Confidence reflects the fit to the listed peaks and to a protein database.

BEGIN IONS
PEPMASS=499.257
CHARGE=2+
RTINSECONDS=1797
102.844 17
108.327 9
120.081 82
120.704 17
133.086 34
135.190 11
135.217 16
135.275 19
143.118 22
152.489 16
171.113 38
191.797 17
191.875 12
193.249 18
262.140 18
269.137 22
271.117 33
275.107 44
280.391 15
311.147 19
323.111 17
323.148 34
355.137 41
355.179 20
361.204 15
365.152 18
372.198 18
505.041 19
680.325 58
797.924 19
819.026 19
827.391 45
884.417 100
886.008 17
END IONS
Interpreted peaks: [(262.140, "y2 +DK"), (361.204, "y3 +V"), (680.325, "y6 +GS[+27.9949]F"), (827.391, "y7 +F"), (884.417, "y8 +G"), (171.113, "b2 +IG"), (143.118, "a2"), (120.081, "immonium F")]
Candidates, best first:
- IGFGS[+27.9949]FVDK	0.85
Formula: C47H68N10O14; Matched intensity: 41%; Observed mass: 996.499 Da; Order not shown by the fragments: G4-F6, D8-K9

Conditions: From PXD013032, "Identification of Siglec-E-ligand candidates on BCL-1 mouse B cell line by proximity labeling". The sample material stems from Mus musculus. The study sought protein ligands of the glycan-binding receptor Siglec-E on the mouse B cell line BCL-1, which carries disialic acid. Cells were proximity-labelled with biotin-tyramide using a Siglec-E-Fc fusion plus peroxidase-conjugated anti-FLAG, with TREM1-Fc as a negative control bait. Biotinylated proteins were captured, separated by SDS-PAGE and cut into five gel areas. Experimental condition: strain: BCL-1; material: B cell line cells; treatment: Siglec-E-Fc bait; extract: streptavidin-enriched biotinylated proteins; fraction: gel area 2. Proteolysis: trypsin. Acquired on Orbitrap Fusion with HCD.